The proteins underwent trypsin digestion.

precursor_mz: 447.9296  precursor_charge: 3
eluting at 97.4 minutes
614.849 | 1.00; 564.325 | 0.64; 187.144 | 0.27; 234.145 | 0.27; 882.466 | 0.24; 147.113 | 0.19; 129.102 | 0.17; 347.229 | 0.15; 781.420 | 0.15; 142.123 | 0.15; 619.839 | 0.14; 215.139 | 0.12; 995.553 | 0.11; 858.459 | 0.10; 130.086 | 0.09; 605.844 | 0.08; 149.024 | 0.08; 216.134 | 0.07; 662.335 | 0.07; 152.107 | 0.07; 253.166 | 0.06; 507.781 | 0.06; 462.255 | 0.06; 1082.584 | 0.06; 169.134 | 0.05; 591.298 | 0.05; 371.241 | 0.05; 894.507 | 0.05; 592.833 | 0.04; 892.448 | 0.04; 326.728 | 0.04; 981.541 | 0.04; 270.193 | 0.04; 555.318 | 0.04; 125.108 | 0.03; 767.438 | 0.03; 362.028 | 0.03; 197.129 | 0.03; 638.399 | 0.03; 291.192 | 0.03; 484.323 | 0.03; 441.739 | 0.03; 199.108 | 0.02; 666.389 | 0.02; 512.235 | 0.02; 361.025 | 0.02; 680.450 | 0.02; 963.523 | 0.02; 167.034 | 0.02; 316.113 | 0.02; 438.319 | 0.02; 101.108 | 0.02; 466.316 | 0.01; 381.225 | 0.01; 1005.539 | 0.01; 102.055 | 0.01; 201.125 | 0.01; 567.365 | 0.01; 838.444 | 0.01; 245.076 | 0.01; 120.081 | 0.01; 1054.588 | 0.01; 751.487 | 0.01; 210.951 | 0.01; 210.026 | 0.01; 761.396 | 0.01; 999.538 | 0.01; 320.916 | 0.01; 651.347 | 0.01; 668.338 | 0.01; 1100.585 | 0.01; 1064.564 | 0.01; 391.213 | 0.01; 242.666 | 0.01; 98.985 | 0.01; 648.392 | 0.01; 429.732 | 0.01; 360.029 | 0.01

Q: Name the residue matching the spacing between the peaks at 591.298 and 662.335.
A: Gap 71.037: alanine (A), residue mass 71.037.

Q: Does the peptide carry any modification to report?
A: No modification to report.

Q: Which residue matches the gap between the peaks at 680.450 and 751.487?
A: The peaks are 71.037 apart, matching alanine (A) with residue mass 71.037.

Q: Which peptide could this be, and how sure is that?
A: LTLRPVAEDLSK, probability 99%

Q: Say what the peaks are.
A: {"614.849": "y11++", "564.325": "y10++", "187.144": "a2", "234.145": "y2", "147.113": "y1", "129.102": "y1-H2O", "347.229": "y3", "215.139": "b2", "995.553": "b9", "858.459": "y8", "130.086": "y1-NH3", "605.844": "y11-H2O++", "216.134": "y2-H2O", "662.335": "y6", "507.781": "y9++", "462.255": "y4", "591.298": "y5", "371.241": "int TLR", "270.193": "int LR", "555.318": "y10-H2O++", "197.129": "b2-H2O", "291.192": "b5++", "484.323": "b4", "512.235": "int PVAED", "680.450": "b6", "316.113": "int AED", "101.108": "immonium K", "466.316": "b4-H2O", "102.055": "immonium E", "201.125": "int LS", "245.076": "int ED", "751.487": "b7", "242.666": "b4++", "429.732": "y8++"}

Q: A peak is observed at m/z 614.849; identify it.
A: Ion: y11++. m/z: 614.849. Corresponds to the last 11 residues (TLRPVAEDLSK), charge 2+.